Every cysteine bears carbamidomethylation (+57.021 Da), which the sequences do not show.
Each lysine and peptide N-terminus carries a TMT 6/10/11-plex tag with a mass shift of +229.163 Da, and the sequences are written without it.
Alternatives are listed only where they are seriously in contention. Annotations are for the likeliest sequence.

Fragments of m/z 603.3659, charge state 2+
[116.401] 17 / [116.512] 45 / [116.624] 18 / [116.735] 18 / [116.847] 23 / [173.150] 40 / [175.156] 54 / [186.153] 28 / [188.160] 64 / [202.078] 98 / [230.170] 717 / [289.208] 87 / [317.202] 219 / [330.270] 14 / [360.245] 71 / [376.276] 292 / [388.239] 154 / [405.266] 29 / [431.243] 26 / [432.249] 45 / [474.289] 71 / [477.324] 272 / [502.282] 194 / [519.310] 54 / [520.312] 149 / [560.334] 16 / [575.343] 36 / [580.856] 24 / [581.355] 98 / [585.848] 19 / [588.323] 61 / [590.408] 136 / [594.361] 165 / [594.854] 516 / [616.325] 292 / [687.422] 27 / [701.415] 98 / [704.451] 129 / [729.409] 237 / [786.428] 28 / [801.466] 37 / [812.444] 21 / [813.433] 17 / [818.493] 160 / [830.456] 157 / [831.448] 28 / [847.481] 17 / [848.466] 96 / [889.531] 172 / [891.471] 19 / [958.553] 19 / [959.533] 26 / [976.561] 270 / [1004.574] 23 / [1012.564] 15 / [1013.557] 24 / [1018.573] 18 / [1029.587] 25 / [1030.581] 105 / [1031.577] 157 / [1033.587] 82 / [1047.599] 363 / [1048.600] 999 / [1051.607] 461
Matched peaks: {"376.28": "y1", "477.32": "y2", "590.41": "y3", "704.45": "y4", "818.49": "y5", "889.53": "y6", "317.20": "b1", "388.24": "b2", "502.28": "b3", "616.33": "b4", "729.41": "b5", "830.46": "b6", "687.42": "y4-NH3", "801.47": "y5-NH3", "812.44": "b6-H2O", "813.43": "b6-NH3", "289.21": "a1", "360.25": "a2", "474.29": "a3", "701.42": "a5", "594.36": "p-H2O++", "594.85": "p-NH3++", "230.17": "tag ion"}
Sequences that fit:
- SANNLTK, probability 99%
PTMs: only the fixed ones
Elemental formula: C46[13C]8H94N12[15N]2O16
Theoretical neutral mass: 1204.7181 Da
Matched intensity: 53%
Backbone bonds with an ion: 6 of 6

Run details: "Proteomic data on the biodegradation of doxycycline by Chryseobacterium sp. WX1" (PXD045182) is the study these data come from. The sample derives from Chryseobacterium sp. P567. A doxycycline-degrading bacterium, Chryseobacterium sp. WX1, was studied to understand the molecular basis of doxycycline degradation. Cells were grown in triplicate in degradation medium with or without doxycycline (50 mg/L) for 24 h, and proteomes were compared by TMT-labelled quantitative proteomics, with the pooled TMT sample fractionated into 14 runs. Proteins were proteolysed with trypsin. Tandem mass spectra were obtained on Orbitrap Exploris 480 by means of HCD fragmentation.